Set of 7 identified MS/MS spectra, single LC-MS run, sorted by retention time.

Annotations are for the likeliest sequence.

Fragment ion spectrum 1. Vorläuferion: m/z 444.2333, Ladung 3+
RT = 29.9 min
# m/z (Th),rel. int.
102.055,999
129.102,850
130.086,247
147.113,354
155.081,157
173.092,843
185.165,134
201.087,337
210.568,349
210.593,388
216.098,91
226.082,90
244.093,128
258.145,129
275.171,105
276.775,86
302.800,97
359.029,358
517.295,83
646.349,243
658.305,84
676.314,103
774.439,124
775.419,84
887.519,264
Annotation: 147.113 [y1 +K], 275.171 [y2 +Q], 517.295 [y4 +LE], 646.349 [y5 +E], 774.439 [y6 +K], 887.519 [y7 +L], 201.087 [b2 +AE], 129.102 [y1-H2O], 130.086 [y1-NH3], 258.145 [y2-NH3], 173.092 [a2], 216.098 [EN-CO internal], 226.082 [EN-H2O internal], 244.093 [EN internal], 102.055 [immonium E]
Proposed peptide: AENELKELEQK
ID confidence: 99%
Mods: none
Organism: Homo sapiens
Observed mass: 1329.678 Da

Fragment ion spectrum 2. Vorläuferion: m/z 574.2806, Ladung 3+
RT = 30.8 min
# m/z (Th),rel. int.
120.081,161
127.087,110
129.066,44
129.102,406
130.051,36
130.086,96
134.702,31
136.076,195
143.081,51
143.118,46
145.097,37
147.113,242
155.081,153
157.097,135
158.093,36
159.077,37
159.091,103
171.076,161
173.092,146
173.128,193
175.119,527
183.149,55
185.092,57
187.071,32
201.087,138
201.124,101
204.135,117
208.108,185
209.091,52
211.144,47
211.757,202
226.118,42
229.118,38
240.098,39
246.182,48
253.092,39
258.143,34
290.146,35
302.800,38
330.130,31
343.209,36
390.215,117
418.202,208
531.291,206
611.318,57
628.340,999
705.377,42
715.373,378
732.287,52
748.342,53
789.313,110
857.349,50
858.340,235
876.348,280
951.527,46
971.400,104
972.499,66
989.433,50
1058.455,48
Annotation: 175.119 [y1 +R], 290.146 [y2 +D], 418.202 [y3 +Q], 531.291 [y4 +L], 628.340 [y5 +P], 715.373 [y6 +S], 226.118 [b2 +QP], 158.093 [y1-NH3], 611.318 [y5-NH3], 208.108 [b2-H2O], 209.091 [b2-NH3], 732.287 [b7-NH3], 789.313 [b8-NH3], 876.348 [b9-NH3], 989.433 [b10-NH3], 157.097 [PS-CO internal], 173.128 [SL-CO internal], 183.149 [PL-CO internal], 185.092 [PS internal], 201.124 [SL internal], 211.144 [PL internal], 253.092 [HD internal], 258.143 [GSL internal]
Proposed peptide: QPSPSHDGSLSPLQDR
ID confidence: 99%
Mods: none
Organism: Homo sapiens
Observed mass: 1719.820 Da

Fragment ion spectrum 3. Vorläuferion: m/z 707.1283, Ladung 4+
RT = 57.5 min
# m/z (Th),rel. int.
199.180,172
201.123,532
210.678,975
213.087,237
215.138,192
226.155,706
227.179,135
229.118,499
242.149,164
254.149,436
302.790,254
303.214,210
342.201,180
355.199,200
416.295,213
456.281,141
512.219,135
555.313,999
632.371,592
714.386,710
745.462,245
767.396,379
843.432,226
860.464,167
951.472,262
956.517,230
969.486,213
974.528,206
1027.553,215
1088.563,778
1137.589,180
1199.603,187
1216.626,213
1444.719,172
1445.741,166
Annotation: 303.214 [y2 +RK], 416.295 [y3 +L], 632.371 [y5 +SE], 745.462 [y6 +I], 974.528 [y8 +ND], 1088.563 [y9 +N], 1216.626 [y10 +Q], 1444.719 [y12 +DL], 956.517 [y8-H2O], 1199.603 [y10-NH3], 1137.589 [b11-H2O], 860.464 [b16-H2O^2], 342.201 [LLD internal], 355.199 [PKE internal], 555.313 [PKEIS internal]
Proposed peptide: SVPKEISPDTTLLDLQNNDISELRK
ID confidence: 90%
Mods: none
Organism: Homo sapiens
Observed mass: 2824.484 Da
Another precursor seems to contribute: GTLLALEGPGLSQR (2+, m/z 706.40): 456.281 [b5], 714.386 [y7], 843.432 [y8], 1027.553 [y10]

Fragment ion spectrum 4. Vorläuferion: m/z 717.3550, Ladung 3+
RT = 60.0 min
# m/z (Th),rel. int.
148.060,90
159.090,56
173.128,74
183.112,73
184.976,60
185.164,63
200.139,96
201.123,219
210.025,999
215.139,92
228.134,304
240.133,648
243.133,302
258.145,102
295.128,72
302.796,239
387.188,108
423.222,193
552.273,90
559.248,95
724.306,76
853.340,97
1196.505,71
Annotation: 148.060 [y1 +E], 295.128 [y2 +F], 423.222 [y3 +K], 552.273 [y4 +E], 724.306 [y6 +GD], 853.340 [y7 +E], 1196.505 [y10 +DVE], 258.145 [b3 +GSL], 387.188 [b4 +E], 240.133 [b3-H2O]
Proposed peptide: GSLEVLNLKDVEEGDEKFE
ID confidence: 99%
Mods: none
Organism: Homo sapiens
Observed mass: 2149.043 Da

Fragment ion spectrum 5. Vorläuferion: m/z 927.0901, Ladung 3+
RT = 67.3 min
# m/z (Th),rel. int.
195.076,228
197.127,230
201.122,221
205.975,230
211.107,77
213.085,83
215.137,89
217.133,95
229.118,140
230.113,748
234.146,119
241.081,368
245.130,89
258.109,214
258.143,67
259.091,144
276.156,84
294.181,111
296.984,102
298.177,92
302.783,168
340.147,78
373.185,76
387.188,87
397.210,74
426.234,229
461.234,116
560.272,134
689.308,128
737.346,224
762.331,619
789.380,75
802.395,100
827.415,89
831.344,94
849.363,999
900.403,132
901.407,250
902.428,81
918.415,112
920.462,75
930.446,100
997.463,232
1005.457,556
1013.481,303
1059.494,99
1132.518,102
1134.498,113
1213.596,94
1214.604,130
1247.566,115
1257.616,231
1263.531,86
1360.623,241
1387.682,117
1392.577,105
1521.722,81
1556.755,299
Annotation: 276.156 [y2 +EK], 762.331 [y6], 849.363 [y7 +S], 1005.457 [y9 +GV], 1134.498 [y10 +E], 1263.531 [y11 +E], 1392.577 [y12 +E], 230.113 [b2 +TQ], 426.234 [b4 +PV], 789.380 [b7 +TFD], 918.415 [b8 +E], 1387.682 [b12], 258.143 [y2-H2O], 387.188 [y3-H2O], 831.344 [y7-H2O], 213.085 [b2-NH3], 900.403 [b8-H2O], 901.407 [b8-NH3], 1013.481 [b9-H2O], 197.127 [PV internal], 201.122 [VT internal], 211.107 [EV-H2O internal], 229.118 [EV internal], 241.081 [EE-H2O internal], 258.109 [QE internal], 259.091 [EE internal], 298.177 [PVT internal], 560.272 [PVTFD internal], 689.308 [PVTFDE internal]
Proposed peptide: TQPVTFDEIQEVEEEGVSPMEEEK
ID confidence: 90%
Mods: none
Organism: Homo sapiens
Observed mass: 2778.248 Da

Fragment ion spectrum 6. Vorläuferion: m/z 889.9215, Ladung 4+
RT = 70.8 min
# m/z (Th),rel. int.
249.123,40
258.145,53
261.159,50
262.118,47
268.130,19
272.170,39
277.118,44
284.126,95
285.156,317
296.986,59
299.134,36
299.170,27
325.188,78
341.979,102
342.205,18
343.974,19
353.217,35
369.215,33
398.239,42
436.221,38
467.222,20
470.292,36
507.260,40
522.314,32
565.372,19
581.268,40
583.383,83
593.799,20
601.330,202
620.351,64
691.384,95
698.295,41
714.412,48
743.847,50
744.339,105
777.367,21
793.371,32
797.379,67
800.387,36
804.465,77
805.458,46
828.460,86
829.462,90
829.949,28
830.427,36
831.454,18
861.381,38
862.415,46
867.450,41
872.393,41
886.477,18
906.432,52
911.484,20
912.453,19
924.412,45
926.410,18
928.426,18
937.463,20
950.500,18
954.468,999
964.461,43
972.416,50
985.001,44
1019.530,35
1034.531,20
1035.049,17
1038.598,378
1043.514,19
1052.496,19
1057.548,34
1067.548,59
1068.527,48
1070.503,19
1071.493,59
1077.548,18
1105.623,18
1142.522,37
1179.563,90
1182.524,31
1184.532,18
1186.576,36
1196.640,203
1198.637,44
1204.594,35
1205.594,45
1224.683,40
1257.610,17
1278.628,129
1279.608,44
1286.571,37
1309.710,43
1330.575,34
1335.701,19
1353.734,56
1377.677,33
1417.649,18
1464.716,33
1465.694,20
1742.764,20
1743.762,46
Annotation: 581.268 [y5], 744.339 [y6 +Y], 954.468 [y8 +PI], 1067.548 [y9 +I], 1465.694 [y12 +NM[Oxidation]H], 285.156 [b3 +GQV], 398.239 [b4 +L], 593.799 [y10-H2O^2], 268.130 [b3-NH3]
Proposed peptide: GQVLFNNWDSIFSGHGGQFNM[Oxidation]HIPIYSFDGR
ID confidence: 90%
Mods: oxidation on M21
Organism: Homo sapiens
Observed mass: 3555.657 Da

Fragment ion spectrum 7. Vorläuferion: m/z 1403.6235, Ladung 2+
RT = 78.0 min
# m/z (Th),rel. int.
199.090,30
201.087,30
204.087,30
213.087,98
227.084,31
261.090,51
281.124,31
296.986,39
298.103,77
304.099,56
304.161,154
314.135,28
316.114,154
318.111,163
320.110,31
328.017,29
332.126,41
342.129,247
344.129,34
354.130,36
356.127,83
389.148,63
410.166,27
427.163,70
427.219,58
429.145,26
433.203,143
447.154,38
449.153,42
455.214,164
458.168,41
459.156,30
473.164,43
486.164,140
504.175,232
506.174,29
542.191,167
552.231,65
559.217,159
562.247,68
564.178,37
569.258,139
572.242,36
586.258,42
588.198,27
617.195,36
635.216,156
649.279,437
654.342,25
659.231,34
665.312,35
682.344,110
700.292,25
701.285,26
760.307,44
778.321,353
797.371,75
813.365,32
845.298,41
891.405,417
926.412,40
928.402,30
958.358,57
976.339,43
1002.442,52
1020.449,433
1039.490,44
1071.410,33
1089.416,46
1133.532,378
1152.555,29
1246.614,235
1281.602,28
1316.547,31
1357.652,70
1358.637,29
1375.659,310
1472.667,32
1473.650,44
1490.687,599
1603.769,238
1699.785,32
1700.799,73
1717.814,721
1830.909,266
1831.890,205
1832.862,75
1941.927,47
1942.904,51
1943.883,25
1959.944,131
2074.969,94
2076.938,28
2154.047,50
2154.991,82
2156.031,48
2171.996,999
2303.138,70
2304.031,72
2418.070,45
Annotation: 304.161 [y2 +ER], 433.203 [y3 +E], 562.247 [y4 +E], 649.279 [y5 +S], 778.321 [y6 +E], 891.405 [y7 +L], 1020.449 [y8 +E], 1133.532 [y9 +L], 1246.614 [y10 +L], 1375.659 [y11 +E], 1490.687 [y12 +D], 1603.769 [y13 +I], 1717.814 [y14 +N], 1830.909 [y15 +I], 1959.944 [y16 +E], 2074.969 [y17 +D], 2418.070 [y20 +DMP], 318.111 [b3 +GME], 389.148 [b4 +A], 504.175 [b5 +D], 635.216 [b6 +M], 976.339 [b9 +PDE], 1089.416 [b10 +I], 1316.547 [b12 +NI], 760.307 [y6-H2O], 1002.442 [y8-H2O], 1357.652 [y11-H2O], 1358.637 [y11-NH3], 1472.667 [y12-H2O], 1473.650 [y12-NH3], 1700.799 [y14-NH3], 1941.927 [y16-H2O], 1942.904 [y16-NH3], 2154.991 [y18-NH3], 486.164 [b5-H2O], 1071.410 [b10-H2O], 201.087 [EA internal], 213.087 [PD internal], 261.090 [ME internal], 298.103 [EAD-H2O internal], 316.114 [EAD internal], 332.126 [MEA internal], 342.129 [PDE internal], 344.129 [DMP internal], 447.154 [MEAD internal], 455.214 [PDEI internal], 459.156 [DMPD internal], 569.258 [PDEIN internal], 682.344 [PDEINI internal]
Proposed peptide: GMEADMPDEINIDELLELESEEER
ID confidence: 99%
Mods: none
Organism: Homo sapiens
Observed mass: 2805.232 Da

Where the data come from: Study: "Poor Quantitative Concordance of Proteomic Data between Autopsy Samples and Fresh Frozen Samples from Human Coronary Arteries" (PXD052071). The biological material was derived from Homo sapiens. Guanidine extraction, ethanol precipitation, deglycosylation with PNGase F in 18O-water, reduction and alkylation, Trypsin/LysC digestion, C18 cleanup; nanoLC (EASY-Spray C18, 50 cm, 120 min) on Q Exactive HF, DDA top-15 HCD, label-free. Conditions of this sample: material: left anterior descending coronary artery, distal segment. Peptides were produced with trypsin as the protease. The measurements used Q Exactive HF as the mass spectrometer and HCD for fragmentation.